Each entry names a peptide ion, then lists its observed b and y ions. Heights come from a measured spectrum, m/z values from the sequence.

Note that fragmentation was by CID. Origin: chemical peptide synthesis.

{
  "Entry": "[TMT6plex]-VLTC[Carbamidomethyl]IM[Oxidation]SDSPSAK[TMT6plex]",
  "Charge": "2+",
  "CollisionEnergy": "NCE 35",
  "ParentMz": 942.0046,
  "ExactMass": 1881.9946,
  "peak_list": [[329.239, 9.00, "b1"], [376.276, 12.00, "y1"], [442.323, 13.00, "b2"], [447.313, 5.00, "y2"], [534.345, 2.00, "y3"], [543.370, 9.00, "b3"], [631.398, 25.00, "y4"], [703.401, 11.00, "b4"], [718.430, 100.00, "y5"], [777.889, 2.00, "y12^2"], [816.485, 18.01, "b5"], [833.457, 8.00, "y6"], [920.489, 14.00, "y7"], [963.521, 6.00, "b6"], [1050.552, 4.00, "b7"], [1067.524, 12.00, "y8"], [1165.579, 58.01, "b8"], [1180.608, 6.00, "y9"], [1252.611, 11.00, "b9"], [1340.639, 8.00, "y10"], [1436.696, 2.00, "b11"], [1441.686, 11.00, "y11"], [1507.733, 8.00, "b12"], [1554.771, 10.00, "y12"]]
}

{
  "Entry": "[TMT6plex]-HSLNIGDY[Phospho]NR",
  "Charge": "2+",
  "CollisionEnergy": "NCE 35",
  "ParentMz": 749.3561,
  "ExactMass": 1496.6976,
  "peak_list": [[289.162, 3.00, "y2"], [367.229, 32.01, "b1"], [397.740, 1.00, "b5^2"], [409.166, 2.00, "y6^2"], [426.250, 5.00, "b6^2"], [454.261, 18.01, "b2"], [466.187, 1.00, "y7^2"], [483.764, 4.00, "b7^2"], [532.192, 85.99, "y3"], [566.245, 3.00, "y9^2"], [567.345, 25.00, "b3"], [605.279, 5.00, "b8^2"], [647.219, 13.00, "y4"], [662.300, 15.00, "b9^2"], [681.388, 39.99, "b4"], [704.240, 50.98, "y5"], [794.472, 37.99, "b5"], [817.324, 20.00, "y6"], [851.494, 11.00, "b6"], [931.367, 29.00, "y7"], [966.521, 100.00, "b7"], [1044.451, 18.99, "y8"], [1131.483, 42.99, "y9"], [1209.550, 6.00, "b8"], [1323.593, 16.00, "b9"]]
}

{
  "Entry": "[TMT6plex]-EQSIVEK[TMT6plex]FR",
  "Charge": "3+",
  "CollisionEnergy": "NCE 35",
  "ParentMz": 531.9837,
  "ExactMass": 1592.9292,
  "peak_list": [[175.119, 24.00, "y1"], [322.187, 8.00, "y2"], [340.226, 81.01, "y3^2"], [359.213, 26.00, "b1"], [404.748, 8.00, "y4^2"], [454.282, 17.00, "y5^2"], [487.271, 30.00, "b2"], [510.824, 11.00, "y6^2"], [554.340, 13.00, "y7^2"], [574.303, 56.98, "b3"], [618.369, 64.01, "y8^2"], [636.882, 75.00, "b7^2"], [679.445, 10.00, "y3"], [687.387, 56.01, "b4"], [710.416, 100.00, "b8^2"], [786.456, 21.00, "b5"], [808.488, 11.00, "y4"], [907.556, 17.00, "y5"], [915.498, 31.01, "b6"], [1020.640, 2.00, "y6"], [1107.672, 3.00, "y7"]]
}

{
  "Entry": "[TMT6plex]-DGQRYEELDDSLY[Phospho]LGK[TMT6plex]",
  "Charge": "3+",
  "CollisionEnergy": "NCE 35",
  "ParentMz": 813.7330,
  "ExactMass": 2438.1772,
  "peak_list": [[273.694, 1.00, "y3^2"], [343.693, 4.00, "b4^2"], [345.197, 6.00, "b1"], [376.276, 15.00, "y1"], [402.219, 1.00, "b2"], [433.297, 13.00, "y2"], [489.746, 14.00, "b6^2"], [530.277, 1.00, "b3"], [546.381, 12.00, "y3"], [554.267, 11.00, "b7^2"], [610.294, 4.00, "y8^2"], [666.836, 2.00, "y9^2"], [668.323, 62.99, "b9^2"], [686.378, 4.00, "b4"], [725.836, 100.00, "b10^2"], [769.352, 14.00, "b11^2"], [789.411, 16.00, "y4"], [795.879, 22.00, "y11^2"], [825.894, 5.00, "b12^2"], [849.442, 1.00, "b5"], [877.410, 1.00, "y12^2"], [902.495, 7.00, "y5"], [947.409, 13.00, "b13^2"], [955.461, 3.00, "y13^2"], [978.484, 1.00, "b6"], [989.527, 33.01, "y6"], [1003.951, 10.00, "b14^2"], [1032.462, 7.00, "b15^2"], [1048.001, 9.00, "y15^2"], [1104.554, 14.00, "y7"], [1107.527, 2.00, "b7"], [1219.581, 4.00, "y8"], [1220.611, 4.00, "b8"], [1332.665, 2.00, "y9"], [1335.638, 1.00, "b9"], [1450.665, 2.00, "b10"]]
}

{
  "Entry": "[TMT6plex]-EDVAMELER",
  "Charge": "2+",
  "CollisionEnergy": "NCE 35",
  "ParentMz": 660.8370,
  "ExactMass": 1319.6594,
  "peak_list": [[304.162, 2.00, "y2"], [359.213, 14.00, "b1"], [417.246, 42.99, "y3"], [474.240, 93.02, "b2"], [546.288, 6.00, "y4"], [573.308, 16.00, "b3"], [644.345, 32.01, "b4"], [677.329, 10.00, "y5"], [748.366, 18.99, "y6"], [775.386, 32.01, "b5"], [847.434, 100.00, "y7"], [904.428, 89.01, "b6"], [962.461, 27.00, "y8"], [1017.512, 25.00, "b7"], [1146.555, 52.98, "b8"]]
}

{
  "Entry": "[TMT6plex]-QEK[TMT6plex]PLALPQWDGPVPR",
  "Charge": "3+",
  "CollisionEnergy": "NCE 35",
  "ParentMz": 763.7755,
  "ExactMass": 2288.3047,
  "peak_list": [[272.172, 2.00, "y2"], [358.229, 2.00, "b1"], [422.768, 11.00, "b3^2"], [468.293, 1.00, "y4"], [471.295, 2.00, "b4^2"], [487.271, 5.00, "b2"], [525.314, 70.02, "y5"], [526.270, 26.00, "y9^2"], [527.837, 13.00, "b5^2"], [563.355, 37.01, "b6^2"], [618.330, 1.00, "y11^2"], [619.897, 54.98, "b7^2"], [640.341, 3.00, "y6"], [668.424, 2.00, "b8^2"], [723.399, 2.00, "y13^2"], [732.453, 13.00, "b9^2"], [825.493, 5.00, "b10^2"], [826.421, 4.00, "y7"], [844.529, 3.00, "b3"], [883.006, 100.00, "b11^2"], [902.028, 7.00, "y14^2"], [911.517, 3.00, "b12^2"], [954.479, 1.00, "y8"], [966.549, 4.00, "y15^2"], [1009.577, 5.00, "b14^2"], [1051.532, 21.00, "y9"], [1054.666, 3.00, "b5"], [1058.104, 3.00, "b15^2"], [1125.703, 4.00, "b6"], [1164.616, 3.00, "y10"], [1235.653, 2.00, "y11"], [1238.787, 12.00, "b7"], [1445.790, 3.00, "y13"]]
}

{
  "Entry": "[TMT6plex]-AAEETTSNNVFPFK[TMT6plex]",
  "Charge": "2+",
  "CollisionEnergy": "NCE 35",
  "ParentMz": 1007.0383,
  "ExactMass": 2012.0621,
  "peak_list": [[301.207, 3.00, "b1"], [372.244, 5.00, "b2"], [376.276, 20.00, "y1"], [501.287, 14.00, "b3"], [523.344, 6.00, "y2"], [620.397, 100.00, "y3"], [630.330, 17.00, "b4"], [731.377, 12.00, "b5"], [767.465, 56.01, "y4"], [832.425, 11.00, "b6"], [866.534, 9.00, "y5"], [919.457, 7.00, "b7"], [980.577, 8.00, "y6"], [1033.500, 11.00, "b8"], [1094.620, 8.00, "y7"], [1147.543, 27.00, "b9"], [1181.652, 11.00, "y8"], [1246.611, 50.98, "b10"], [1282.699, 10.00, "y9"], [1383.747, 11.00, "y10"], [1393.680, 62.99, "b11"], [1512.790, 7.00, "y11"], [1637.801, 5.00, "b13"], [1641.832, 3.00, "y12"], [1712.869, 4.00, "y13"]]
}

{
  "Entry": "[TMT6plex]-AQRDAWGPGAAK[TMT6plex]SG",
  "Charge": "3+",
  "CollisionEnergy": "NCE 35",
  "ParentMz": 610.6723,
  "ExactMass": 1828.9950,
  "peak_list": [[293.187, 8.83, "b3^2"], [301.207, 8.83, "b1"], [350.701, 100.00, "b4^2"], [386.219, 17.65, "b5^2"], [408.742, 35.30, "y7^2"], [429.266, 11.77, "b2"], [437.253, 11.77, "y8^2"], [479.259, 29.42, "b6^2"], [507.770, 58.84, "b7^2"], [520.329, 41.19, "y3"], [530.293, 5.88, "y9^2"], [556.296, 79.39, "b8^2"], [565.811, 5.88, "y10^2"], [584.807, 32.35, "b9^2"], [585.367, 67.63, "b3"], [591.366, 67.63, "y4"], [620.325, 17.65, "b10^2"], [655.844, 17.65, "b11^2"], [662.403, 29.42, "y5"], [700.394, 17.65, "b4"], [701.375, 26.46, "y12^2"], [719.425, 38.23, "y6"], [765.405, 17.65, "y13^2"], [771.431, 11.77, "b5"], [816.478, 67.63, "y7"], [873.499, 41.19, "y8"], [957.510, 20.59, "b6"], [1014.532, 20.59, "b7"], [1059.578, 8.83, "y9"], [1130.616, 29.42, "y10"], [1245.642, 5.88, "y11"], [1310.680, 2.94, "b11"]]
}